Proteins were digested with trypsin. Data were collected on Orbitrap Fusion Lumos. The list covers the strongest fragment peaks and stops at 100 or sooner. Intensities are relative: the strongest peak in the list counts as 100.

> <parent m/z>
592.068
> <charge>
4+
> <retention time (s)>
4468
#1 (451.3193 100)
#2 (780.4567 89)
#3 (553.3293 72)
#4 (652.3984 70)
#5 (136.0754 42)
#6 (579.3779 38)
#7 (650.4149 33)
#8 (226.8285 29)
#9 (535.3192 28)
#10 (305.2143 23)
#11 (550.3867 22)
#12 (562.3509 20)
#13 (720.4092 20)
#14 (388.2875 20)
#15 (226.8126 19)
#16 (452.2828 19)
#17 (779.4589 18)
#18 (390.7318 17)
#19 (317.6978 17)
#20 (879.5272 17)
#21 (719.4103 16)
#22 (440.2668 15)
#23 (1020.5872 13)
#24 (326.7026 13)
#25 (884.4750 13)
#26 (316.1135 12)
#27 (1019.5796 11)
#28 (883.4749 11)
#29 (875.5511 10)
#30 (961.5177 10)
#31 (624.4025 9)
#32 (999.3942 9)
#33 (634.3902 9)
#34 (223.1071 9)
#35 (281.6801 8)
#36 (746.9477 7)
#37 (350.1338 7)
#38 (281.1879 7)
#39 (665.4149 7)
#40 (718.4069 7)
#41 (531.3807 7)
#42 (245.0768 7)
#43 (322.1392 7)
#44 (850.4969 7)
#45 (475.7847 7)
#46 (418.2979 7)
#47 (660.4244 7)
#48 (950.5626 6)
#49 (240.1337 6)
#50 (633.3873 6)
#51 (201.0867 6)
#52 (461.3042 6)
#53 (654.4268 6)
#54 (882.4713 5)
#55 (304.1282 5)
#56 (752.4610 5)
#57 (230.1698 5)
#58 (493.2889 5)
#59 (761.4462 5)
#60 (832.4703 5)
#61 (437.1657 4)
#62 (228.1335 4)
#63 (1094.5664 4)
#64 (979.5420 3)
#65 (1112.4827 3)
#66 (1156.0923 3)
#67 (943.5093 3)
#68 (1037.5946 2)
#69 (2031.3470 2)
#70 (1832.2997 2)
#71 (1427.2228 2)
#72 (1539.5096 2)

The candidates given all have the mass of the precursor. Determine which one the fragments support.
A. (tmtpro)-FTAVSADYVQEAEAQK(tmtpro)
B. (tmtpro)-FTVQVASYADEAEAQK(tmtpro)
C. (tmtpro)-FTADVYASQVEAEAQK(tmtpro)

Chosen: B ((tmtpro)-FTVQVASYADEAEAQK(tmtpro)). Per candidate, the matched b and y ions number 8 for A, 14 for B and 8 for C.

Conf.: 99%
Peak annotations: 136.08: immonium Y, 201.09: EA internal, 228.13: VQ internal, 245.08: DE internal, 281.68: y2-NH3^2+, 304.13: ASY-H2O internal, 305.21: whole tag, 316.11: ADE internal, 322.14: ASY internal, 350.13: YAD internal, 437.17: SYAD internal, 451.32: y1, 452.28: b1, 535.32: b2-H2O, 553.33: b2, 562.35: y2-NH3, 579.38: y2, 624.40: a3, 633.39: y3-NH3, 634.39: b3-H2O, 650.41: y3, 652.40: b3, 752.46: a4, 761.45: y4-H2O, 779.46: y4, 780.46: b4, 850.50: y5, 879.53: b5, 950.56: b6, 979.54: y6, 1019.58: b7-H2O, 1020.59: b7-H2O M+1, 1037.59: b7, 1094.57: y7